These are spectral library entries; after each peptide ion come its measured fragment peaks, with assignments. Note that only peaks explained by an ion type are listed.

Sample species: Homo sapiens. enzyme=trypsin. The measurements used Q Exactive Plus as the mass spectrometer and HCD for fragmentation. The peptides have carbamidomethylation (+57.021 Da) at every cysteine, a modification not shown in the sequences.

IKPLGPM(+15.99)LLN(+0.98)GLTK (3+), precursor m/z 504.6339
129.102 Th, 100 = y1-H2O
130.086 Th, 13 = y1-NH3
147.113 Th, 23 = y1
242.186 Th, 6 = b2
248.160 Th, 14 = y2
268.165 Th, 7 = internal PLG
342.204 Th, 4 = internal LLN(+0.98)
415.198 Th, 5 = internal LGPM(+15.99)
418.265 Th, 13 = y4
502.278 Th, 5 = y9++
512.253 Th, 4 = internal PLGPM(+15.99)
515.283 Th, 4 = y5-H2O
533.292 Th, 30 = y5
578.331 Th, 5 = y11-H2O++
625.340 Th, 3 = internal PLGPM(+15.99)L
646.376 Th, 16 = y6
753.429 Th, 4 = b7
759.460 Th, 10 = y7
996.575 Th, 5 = y10-CH4SO
1060.570 Th, 4 = y10
Match probability: 0.99

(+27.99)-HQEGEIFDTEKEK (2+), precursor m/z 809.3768
101.071 Th, 77 = imm(Q)
102.055 Th, 19 = imm(E)
110.071 Th, 53 = imm(H)
120.081 Th, 16 = imm(F)
129.102 Th, 100 = y1-H2O
130.086 Th, 20 = y1-NH3
147.112 Th, 46 = y1
166.061 Th, 36 = b1
258.144 Th, 46 = y2-H2O
266.125 Th, 31 = a2
276.109 Th, 18 = b2-H2O
294.119 Th, 72 = b2
404.250 Th, 24 = y3
423.161 Th, 32 = b3
609.225 Th, 45 = b5
634.342 Th, 29 = y5
722.311 Th, 30 = b6
749.360 Th, 17 = y6
800.370 Th, 37 = prec-H2O++
896.439 Th, 22 = y7
1009.525 Th, 21 = y8
1195.579 Th, 34 = y10
1324.633 Th, 20 = y11
Match probability: 0.90

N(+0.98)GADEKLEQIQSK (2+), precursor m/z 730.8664
101.071 Th, 16 = imm(Q)
102.055 Th, 20 = imm(E)
129.102 Th, 100 = y1-H2O
130.086 Th, 18 = y1-NH3
147.113 Th, 33 = y1
173.055 Th, 11 = b2
216.098 Th, 12 = a3
216.133 Th, 10 = y2-H2O
234.144 Th, 42 = y2
244.093 Th, 21 = b3
344.193 Th, 15 = y3-H2O
345.176 Th, 19 = y3-NH3
359.121 Th, 16 = b4
362.204 Th, 13 = y3
444.208 Th, 18 = internal ADEK
475.288 Th, 16 = y4
488.163 Th, 8 = b5
551.804 Th, 9 = y9++
603.346 Th, 11 = y5
673.355 Th, 15 = y12++
711.338 Th, 9 = b7-H2O
714.376 Th, 29 = y6-H2O
722.350 Th, 15 = prec-NH3++
845.476 Th, 29 = y7
858.379 Th, 9 = b8
973.580 Th, 10 = y8
986.443 Th, 16 = b9
1102.599 Th, 9 = y9
Match probability: 0.99